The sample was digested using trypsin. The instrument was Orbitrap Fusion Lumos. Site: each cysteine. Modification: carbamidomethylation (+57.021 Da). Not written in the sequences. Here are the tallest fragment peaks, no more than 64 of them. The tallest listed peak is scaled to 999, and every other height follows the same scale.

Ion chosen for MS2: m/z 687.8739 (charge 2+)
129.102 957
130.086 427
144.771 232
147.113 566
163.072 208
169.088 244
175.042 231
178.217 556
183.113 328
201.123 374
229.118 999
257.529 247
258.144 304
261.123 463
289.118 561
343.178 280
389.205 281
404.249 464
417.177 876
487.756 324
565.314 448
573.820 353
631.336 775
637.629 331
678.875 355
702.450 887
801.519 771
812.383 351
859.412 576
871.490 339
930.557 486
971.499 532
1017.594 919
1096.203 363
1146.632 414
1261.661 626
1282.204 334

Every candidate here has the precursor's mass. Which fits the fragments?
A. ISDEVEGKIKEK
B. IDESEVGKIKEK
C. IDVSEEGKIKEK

B.

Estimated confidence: 99%
Peak identities: [(129.102, "y1-H2O"), (130.086, "y1-NH3"), (147.113, "y1"), (201.123, "a2"), (229.118, "b2"), (258.144, "y2-H2O"), (404.249, "y3"), (573.820, "y10 2+"), (631.336, "y11 2+"), (678.875, "prec-H2O 2+"), (702.450, "y6"), (801.519, "y7"), (930.557, "y8"), (971.499, "b9"), (1017.594, "y9"), (1146.632, "y10"), (1261.661, "y11")]